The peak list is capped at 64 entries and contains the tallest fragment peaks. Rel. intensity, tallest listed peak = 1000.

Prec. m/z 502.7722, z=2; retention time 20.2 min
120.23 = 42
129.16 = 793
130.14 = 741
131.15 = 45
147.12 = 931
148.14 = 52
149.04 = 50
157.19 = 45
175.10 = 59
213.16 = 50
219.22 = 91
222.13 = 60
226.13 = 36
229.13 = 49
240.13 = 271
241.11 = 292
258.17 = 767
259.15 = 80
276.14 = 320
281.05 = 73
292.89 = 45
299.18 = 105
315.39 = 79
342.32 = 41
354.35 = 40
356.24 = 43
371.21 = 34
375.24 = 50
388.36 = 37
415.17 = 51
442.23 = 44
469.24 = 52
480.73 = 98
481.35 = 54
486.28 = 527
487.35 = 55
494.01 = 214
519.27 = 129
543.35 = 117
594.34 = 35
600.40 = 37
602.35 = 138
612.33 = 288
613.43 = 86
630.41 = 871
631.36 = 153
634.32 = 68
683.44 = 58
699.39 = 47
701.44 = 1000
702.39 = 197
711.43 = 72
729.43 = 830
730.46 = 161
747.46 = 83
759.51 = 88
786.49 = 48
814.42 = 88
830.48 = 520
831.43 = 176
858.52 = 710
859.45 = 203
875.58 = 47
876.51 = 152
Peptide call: TRLDGSVEK
Conf.: 99%
Alternatives: none found
Molecular formula: C41H73N13O16
Calculated mass: 1003.5298 Da
Mass error: +0.0 ppm
Explained intensity: 64%
Backbone bonds with an ion: 7 of 8
From protein: Cystathionine beta-synthase (MSMEG_5270, A0R2X8)
Position in protein: 319-327
Protein's organism: Mycolicibacterium smegmatis
Measured neutral mass: 1003.530 Da
Stretches of unproven order: T1-R2
Fragment ions:
ion	m/z
y1	147.12
b6	630.41
b7	729.43
y1-H2O	129.16
b2	258.17
b8	858.52
b4	486.28
y2	276.14
b2-NH3	241.11
b6-H2O	612.33
b2-H2O	240.13
precursor-H2O(2+)	494.01
b8 M+1	859.45
b7 M+1	730.46
b6 M+1	631.36
a6	602.35
y5	519.27
b5	543.35
b6-H2O M+1	613.43
y7	747.46
b7-H2O	711.43
y6	634.32
b4 M+1	487.35
b4-NH3	469.24
y3	375.24
b3-NH3	354.35
b3	371.21

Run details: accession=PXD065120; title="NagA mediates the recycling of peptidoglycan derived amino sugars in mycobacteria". The sample under study is from Mycolicibacterium smegmatis. The sample: material: whole cells; medium: Middlebrook 7H9; time: mid-exponential phase (OD600 0.8); genotype: wild type. The protease here was trypsin. MS instrument: Orbitrap Fusion. The fragment scans are low resolution (about ±0.5 m/z).